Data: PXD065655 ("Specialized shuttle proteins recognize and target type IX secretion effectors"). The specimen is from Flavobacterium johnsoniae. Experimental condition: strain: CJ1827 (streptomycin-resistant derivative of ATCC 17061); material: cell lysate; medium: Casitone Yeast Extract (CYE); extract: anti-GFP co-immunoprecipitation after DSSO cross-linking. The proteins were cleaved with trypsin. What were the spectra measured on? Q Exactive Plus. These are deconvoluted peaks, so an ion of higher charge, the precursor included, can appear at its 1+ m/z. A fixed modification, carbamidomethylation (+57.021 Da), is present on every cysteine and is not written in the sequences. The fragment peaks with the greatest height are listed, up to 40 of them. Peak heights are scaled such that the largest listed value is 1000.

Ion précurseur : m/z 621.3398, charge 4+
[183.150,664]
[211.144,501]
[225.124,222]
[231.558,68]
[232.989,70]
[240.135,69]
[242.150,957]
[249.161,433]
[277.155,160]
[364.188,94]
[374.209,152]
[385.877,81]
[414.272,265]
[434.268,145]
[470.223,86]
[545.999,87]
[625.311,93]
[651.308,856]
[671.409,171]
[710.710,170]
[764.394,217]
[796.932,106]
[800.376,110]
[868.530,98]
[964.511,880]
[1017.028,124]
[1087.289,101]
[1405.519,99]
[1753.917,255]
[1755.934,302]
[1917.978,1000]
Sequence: LQIPIYYFDKYGNPVEKPAVK
Confidence: 90%
Monoisotopic mass: 2481.3308 Da | Mass error: -0.3 ppm | Intensity explained: 34%
Identified fragments:
y4: 414.272
y6 +EK: 671.409
y8^2 +PV: 434.268
y16: 1917.978
b2 +LQ: 242.150
b2-NH3: 225.124
internal PIY: 374.209